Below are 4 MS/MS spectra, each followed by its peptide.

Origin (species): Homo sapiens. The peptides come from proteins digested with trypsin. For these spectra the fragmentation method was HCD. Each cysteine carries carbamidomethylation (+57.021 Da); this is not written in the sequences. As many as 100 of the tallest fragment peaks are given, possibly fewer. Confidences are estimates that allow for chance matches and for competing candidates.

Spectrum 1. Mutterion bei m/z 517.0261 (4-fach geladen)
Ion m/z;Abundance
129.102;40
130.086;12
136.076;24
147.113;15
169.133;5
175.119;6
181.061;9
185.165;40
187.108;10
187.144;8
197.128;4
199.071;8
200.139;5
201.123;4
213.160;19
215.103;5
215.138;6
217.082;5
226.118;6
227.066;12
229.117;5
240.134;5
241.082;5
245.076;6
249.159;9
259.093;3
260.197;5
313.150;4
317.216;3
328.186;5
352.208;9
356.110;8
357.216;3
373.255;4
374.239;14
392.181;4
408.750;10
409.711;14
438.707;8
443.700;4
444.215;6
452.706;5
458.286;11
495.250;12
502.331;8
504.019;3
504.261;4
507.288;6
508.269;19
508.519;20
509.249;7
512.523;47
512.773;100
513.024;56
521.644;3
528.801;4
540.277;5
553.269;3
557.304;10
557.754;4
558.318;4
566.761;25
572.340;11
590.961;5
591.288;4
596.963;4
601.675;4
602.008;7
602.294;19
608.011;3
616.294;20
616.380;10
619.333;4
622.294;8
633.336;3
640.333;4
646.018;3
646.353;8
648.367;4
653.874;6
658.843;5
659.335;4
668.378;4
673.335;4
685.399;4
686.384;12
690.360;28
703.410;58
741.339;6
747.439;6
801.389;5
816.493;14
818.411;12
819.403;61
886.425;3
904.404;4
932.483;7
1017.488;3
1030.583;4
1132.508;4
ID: EDEEKKYLDVISNKNIK, confident, 99%
Theoretical neutral mass: 2064.0739 Da; Precursor error: +0.7 ppm; Protein's organism: Homo sapiens; Neutral mass: 2064.075 Da; Order not fixed by the main ion series: none
Fragment annotation:
147.113,y1
260.197,y2
374.239,y3
502.331,y4
616.380,y5
703.410,y6
352.208,y6^2+
816.493,y7
408.750,y7^2+
458.286,y8^2+
1030.583,y9
572.340,y10^2+
653.874,y11^2+
521.644,y13^3+
646.018,y16^3+
245.076,b2
640.333,b16^3+
129.102,y1-H2O
130.086,y1-NH3
357.216,y3-NH3
685.399,y6-H2O
686.384,y6-NH3
507.288,y9-NH3^2+
227.066,b2-H2O
356.110,b3-H2O
741.339,b6-H2O
904.404,b7-H2O
452.706,b7-H2O^2+
1017.488,b8-H2O
509.249,b8-H2O^2+
1132.508,b9-H2O
566.761,b9-H2O^2+
616.294,b10-H2O^2+
673.335,b11-NH3^2+
217.082,a2
512.523,prec-H2O^4+
512.773,prec-NH3^4+
185.165,int(VI-CO)
187.108,int(DV-CO)
201.123,int(IS)
213.160,int(VI)
215.103,int(DV)
229.117,int(LD)
241.082,int(EE-H2O)
259.093,int(EE)
328.186,int(LDV)
392.181,int(YLD)
136.076,immonium Y
513.024,prec-NH3^4+ iso1

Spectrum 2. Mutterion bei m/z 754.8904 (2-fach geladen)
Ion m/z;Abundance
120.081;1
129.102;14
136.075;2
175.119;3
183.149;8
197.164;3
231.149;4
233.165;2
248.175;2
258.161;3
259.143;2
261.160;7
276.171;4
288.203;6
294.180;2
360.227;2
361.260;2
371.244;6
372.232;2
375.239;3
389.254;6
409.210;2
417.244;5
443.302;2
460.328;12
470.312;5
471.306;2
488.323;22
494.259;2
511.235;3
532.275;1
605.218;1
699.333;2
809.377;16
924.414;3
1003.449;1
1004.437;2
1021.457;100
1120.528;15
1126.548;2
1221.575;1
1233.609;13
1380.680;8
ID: KFLVPDYNDEIR, confident, 99%
Theoretical neutral mass: 1507.7671 Da; Precursor error: -0.6 ppm; Protein's organism: Homo sapiens; Neutral mass: 1507.766 Da; Order not fixed by the main ion series: Y7-N8
Fragment annotation:
175.119,y1
288.203,y2
417.244,y3
532.275,y4
809.377,y6
924.414,y7
1021.457,y8
511.235,y8^2+
1120.528,y9
1233.609,y10
1380.680,y11
276.171,b2
389.254,b3
488.323,b4
1221.575,b10
1003.449,y8-H2O
1004.437,y8-NH3
258.161,b2-H2O
259.143,b2-NH3
371.244,b3-H2O
372.232,b3-NH3
470.312,b4-H2O
248.175,a2
361.260,a3
460.328,a4
233.165,int(FL-CO)
261.160,int(FL)
360.227,int(FLV)
605.218,int(PDYND)
120.081,immonium F
136.075,immonium Y

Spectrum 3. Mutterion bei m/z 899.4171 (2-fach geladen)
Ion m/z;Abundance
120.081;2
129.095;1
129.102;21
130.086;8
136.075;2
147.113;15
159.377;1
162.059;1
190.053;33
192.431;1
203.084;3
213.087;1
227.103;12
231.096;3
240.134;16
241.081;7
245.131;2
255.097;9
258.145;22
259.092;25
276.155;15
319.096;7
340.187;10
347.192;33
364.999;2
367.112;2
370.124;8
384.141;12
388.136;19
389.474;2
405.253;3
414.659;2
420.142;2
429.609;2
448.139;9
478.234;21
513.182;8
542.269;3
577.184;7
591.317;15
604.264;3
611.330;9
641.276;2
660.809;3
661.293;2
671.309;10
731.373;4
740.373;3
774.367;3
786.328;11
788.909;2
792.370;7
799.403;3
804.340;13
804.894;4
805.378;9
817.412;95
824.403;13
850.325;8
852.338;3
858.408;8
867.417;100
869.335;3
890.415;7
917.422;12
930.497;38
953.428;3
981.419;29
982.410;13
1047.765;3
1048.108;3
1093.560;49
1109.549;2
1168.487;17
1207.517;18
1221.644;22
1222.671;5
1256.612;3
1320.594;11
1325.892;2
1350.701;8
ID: (+42.01)-M(+15.99)EEEKYLPELMAEK, confident, 99%
Theoretical neutral mass: 1796.8212 Da; Precursor error: -0.9 ppm; Protein's organism: Homo sapiens; Neutral mass: 1796.820 Da; Order not fixed by the main ion series: P8-E9
Fragment annotation:
147.113,y1
276.155,y2
347.192,y3
478.234,y4
591.317,y5
817.412,y7
930.497,y8
1093.560,y9
1221.644,y10
611.330,y10^2+
1350.701,y11
740.373,y12^2+
804.894,y13^2+
190.053,b1
319.096,b2
448.139,b3
577.184,b4
981.419,b7
1207.517,b9
604.264,b9^2+
1320.594,b10
660.809,b10^2+
129.102,y1-H2O
130.086,y1-NH3
258.145,y2-H2O
799.403,y7-H2O
731.373,y12-H2O^2+
255.097,b2-CH4SO
384.141,b3-CH4SO
513.182,b4-CH4SO
641.276,b5-CH4SO
804.340,b6-CH4SO
850.325,b6-H2O
917.422,b7-CH4SO
1256.612,b10-CH4SO
162.059,a1
420.142,a3
953.428,a7
867.417,prec-CH4SO^2+
890.415,prec-H2O^2+
203.084,int(MA)
227.103,int(PE)
231.096,int(EE-CO)
241.081,int(EE-H2O)
245.131,int(LM)
259.092,int(EE)
340.187,int(LPE)
370.124,int(EEE-H2O)
388.136,int(EEE)
671.309,int(PELMAE)
136.075,immonium Y

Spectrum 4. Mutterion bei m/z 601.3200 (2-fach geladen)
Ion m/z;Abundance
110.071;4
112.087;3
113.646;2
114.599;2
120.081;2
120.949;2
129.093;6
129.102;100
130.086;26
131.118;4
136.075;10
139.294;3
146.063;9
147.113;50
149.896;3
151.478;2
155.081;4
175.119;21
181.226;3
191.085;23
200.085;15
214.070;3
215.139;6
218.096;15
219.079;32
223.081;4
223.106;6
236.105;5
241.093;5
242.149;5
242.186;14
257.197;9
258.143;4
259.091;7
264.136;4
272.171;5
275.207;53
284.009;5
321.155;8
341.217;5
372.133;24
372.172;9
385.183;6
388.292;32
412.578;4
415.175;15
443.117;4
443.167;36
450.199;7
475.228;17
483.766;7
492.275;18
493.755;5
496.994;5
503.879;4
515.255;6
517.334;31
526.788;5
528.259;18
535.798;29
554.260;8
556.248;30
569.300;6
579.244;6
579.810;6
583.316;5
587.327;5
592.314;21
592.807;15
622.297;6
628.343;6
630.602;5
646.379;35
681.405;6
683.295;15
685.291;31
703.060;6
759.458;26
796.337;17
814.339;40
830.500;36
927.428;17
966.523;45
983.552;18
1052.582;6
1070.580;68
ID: MSH(+15.99)ALEEIKK, probable, 90%
Theoretical neutral mass: 1200.6173 Da; Precursor error: +6.8 ppm; Protein's organism: Homo sapiens; Neutral mass: 1200.625 Da; Order not fixed by the main ion series: none
Fragment annotation:
147.113,y1
275.207,y2
388.292,y3
517.334,y4
646.379,y5
759.458,y6
830.500,y7
983.552,y8
492.275,y8^2+
1070.580,y9
535.798,y9^2+
219.079,b2
372.133,b3
443.167,b4
556.248,b5
685.291,b6
814.339,b7
927.428,b8
528.259,b9^2+
129.102,y1-H2O
130.086,y1-NH3
257.197,y2-H2O
966.523,y8-NH3
483.766,y8-NH3^2+
1052.582,y9-H2O
526.788,y9-H2O^2+
796.337,b7-H2O
191.085,a2
415.175,a4
592.314,prec-H2O^2+
592.807,prec-NH3^2+
223.081,int(SH(+15.99)-H2O)
241.093,int(SH(+15.99))
242.186,int(IK)
259.091,int(EE)
110.071,immonium H